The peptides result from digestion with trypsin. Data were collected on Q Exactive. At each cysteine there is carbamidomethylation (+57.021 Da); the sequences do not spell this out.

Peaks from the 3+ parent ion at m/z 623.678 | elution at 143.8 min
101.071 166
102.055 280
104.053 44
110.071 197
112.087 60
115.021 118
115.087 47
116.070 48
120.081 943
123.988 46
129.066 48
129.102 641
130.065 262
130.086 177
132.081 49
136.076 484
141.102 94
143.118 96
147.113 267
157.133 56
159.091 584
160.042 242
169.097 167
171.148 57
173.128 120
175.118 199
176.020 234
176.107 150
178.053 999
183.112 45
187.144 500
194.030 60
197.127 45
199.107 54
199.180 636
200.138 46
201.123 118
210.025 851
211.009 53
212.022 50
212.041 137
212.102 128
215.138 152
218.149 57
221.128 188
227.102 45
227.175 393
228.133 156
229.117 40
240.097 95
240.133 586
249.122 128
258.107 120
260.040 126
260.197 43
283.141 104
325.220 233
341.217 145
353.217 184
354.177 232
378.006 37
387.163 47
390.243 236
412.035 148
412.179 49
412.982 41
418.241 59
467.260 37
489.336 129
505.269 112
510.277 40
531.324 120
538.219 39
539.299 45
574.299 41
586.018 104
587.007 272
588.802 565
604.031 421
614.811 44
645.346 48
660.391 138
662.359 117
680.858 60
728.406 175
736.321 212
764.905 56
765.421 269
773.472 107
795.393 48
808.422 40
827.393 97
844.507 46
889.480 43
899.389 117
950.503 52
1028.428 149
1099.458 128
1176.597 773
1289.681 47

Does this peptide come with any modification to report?
Nope.

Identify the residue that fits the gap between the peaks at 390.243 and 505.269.
They sit 115.026 apart, and that matches aspartate (D) (residue mass 115.027).

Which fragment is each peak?
* 120.081 = imm(F)
* 1176.597 = y10+
* 129.102 = y1-H2O+
* 199.180 = a2+
* 240.133 = int(PAA)
* 588.802 = y10++
* 227.175 = b2+
* 102.055 = imm(E)
* 765.421 = y6+
* 147.113 = y1+
* 390.243 = y3+
* 354.177 = int(NPAA)
* 353.217 = int(PAAI)
* 130.086 = y1-NH3+
* 101.071 = imm(Q)
* 341.217 = b3+
* 505.269 = y4+
* 283.141 = int(NPA)
* 680.858 = y12++
* 112.087 = imm(R-NH3)
* 764.905 = y14++
* 950.503 = y8+
* 412.179 = int(PEGQ)
* 645.346 = y11++
* 1289.681 = y11+
* 510.277 = y14+++

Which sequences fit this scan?
ILNPAAIPEGQFIDSRK
How sure: near certain
Competing matches: n/a
Likely also present: RTEEGYYEAITAVELK/3 at m/z 624.65, with y2+ 260.197, y6+ 660.391, b6+ 736.321, y7+ 773.472, y8+ 844.507, b7+ 899.389, b8+ 1028.428, b9+ 1099.458